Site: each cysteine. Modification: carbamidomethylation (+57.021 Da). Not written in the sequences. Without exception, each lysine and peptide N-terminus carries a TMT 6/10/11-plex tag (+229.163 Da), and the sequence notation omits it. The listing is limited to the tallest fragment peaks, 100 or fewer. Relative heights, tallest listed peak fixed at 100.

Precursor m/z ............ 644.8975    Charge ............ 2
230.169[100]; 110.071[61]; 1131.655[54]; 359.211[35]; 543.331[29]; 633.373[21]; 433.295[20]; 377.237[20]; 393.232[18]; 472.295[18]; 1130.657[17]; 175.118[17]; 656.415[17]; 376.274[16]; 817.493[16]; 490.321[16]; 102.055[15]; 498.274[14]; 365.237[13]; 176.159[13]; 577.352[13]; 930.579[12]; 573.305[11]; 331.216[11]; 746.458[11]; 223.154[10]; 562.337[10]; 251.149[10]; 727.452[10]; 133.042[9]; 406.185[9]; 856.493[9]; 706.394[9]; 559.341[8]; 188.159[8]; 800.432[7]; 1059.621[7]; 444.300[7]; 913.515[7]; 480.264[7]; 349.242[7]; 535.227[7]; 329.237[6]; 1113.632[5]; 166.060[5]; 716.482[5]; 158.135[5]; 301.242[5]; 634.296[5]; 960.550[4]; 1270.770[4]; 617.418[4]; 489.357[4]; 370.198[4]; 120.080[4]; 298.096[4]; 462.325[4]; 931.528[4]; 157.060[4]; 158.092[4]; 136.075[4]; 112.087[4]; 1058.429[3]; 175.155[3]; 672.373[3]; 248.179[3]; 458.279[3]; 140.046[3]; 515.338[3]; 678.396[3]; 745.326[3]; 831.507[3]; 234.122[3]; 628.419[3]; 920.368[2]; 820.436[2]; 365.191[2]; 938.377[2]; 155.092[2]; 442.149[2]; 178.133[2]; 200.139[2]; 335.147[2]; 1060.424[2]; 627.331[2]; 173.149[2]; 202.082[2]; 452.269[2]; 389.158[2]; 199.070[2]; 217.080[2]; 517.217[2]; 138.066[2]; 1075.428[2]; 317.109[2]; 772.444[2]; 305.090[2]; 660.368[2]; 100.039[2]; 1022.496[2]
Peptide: EIAIAEGK, 99%
Mods: only the fixed ones
Formula: C52[13C]8H103N11[15N]2O17
Monoisotopic mass: 1287.7804 Da
Precursor error: +0.0 ppm
Bond coverage: 7 of 7
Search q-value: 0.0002
Order taken from the database: none
Annotated peaks: 376.274 is y(1) | 433.295 is y(2) | 562.337 is y(3) | 633.373 is y(4) | 746.458 is y(5) | 817.493 is y(6) | 930.579 is y(7) | 359.211 is b(1) | 472.295 is b(2) | 543.331 is b(3) | 656.415 is b(4) | 727.452 is b(5) | 856.493 is b(6) | 913.515 is b(7) | 331.216 is a(1) | 444.300 is a(2) | 515.338 is a(3) | 628.419 is a(4) | 102.055 is immonium E | 230.169 is cleaved tag

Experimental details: Biological source: Nematostella vectensis. Experimental condition: material: decellularized mesoglea (extracellular matrix). Proteins were proteolysed with trypsin. The instrument used was Q Exactive.